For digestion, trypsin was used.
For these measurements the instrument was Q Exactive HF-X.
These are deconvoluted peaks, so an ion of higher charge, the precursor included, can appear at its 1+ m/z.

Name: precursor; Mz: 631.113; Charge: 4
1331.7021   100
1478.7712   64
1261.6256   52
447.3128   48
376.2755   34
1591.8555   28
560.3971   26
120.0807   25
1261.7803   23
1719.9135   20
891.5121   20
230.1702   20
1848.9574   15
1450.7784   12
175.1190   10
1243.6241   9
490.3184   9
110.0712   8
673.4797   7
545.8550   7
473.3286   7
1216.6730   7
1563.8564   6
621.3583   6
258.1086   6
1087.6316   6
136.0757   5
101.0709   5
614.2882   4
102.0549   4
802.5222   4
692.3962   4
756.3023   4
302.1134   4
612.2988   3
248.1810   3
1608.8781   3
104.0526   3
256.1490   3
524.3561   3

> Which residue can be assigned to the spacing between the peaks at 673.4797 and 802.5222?
The spacing comes out at 129.0425. That corresponds to glutamate (E), residue mass 129.0426.

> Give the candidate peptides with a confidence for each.
(+229.16)-SC(+57.02)GK(+229.16)PVEDFIQELLAK(+229.16)
Confidence: high
Alternatives: nothing close

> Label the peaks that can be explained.
376.2755 y(1), 447.3128 y(2), 560.3971 y(3), 673.4797 y(4), 802.5222 y(5), 891.5121 b(4), 1087.6316 b(6), 1216.6730 b(7), 1331.7021 b(8), 1478.7712 b(9), 1591.8555 b(10), 1719.9135 b(11), 1848.9574 b(12), 1450.7784 a(9), 1563.8564 a(10), 258.1086 QE internal, 101.0709 imm(Q), 102.0549 imm(E), 120.0807 imm(F), 230.1702 cleaved tag

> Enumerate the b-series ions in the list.
b4, b6, b7, b8, b9, b10, b11 and b12.

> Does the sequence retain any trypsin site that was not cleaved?
Missed cleavages: none.

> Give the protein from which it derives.
Protein phosphatase 1 regulatory subunit 14A (PPP1R14A, Q96A00), residues 99 to 114.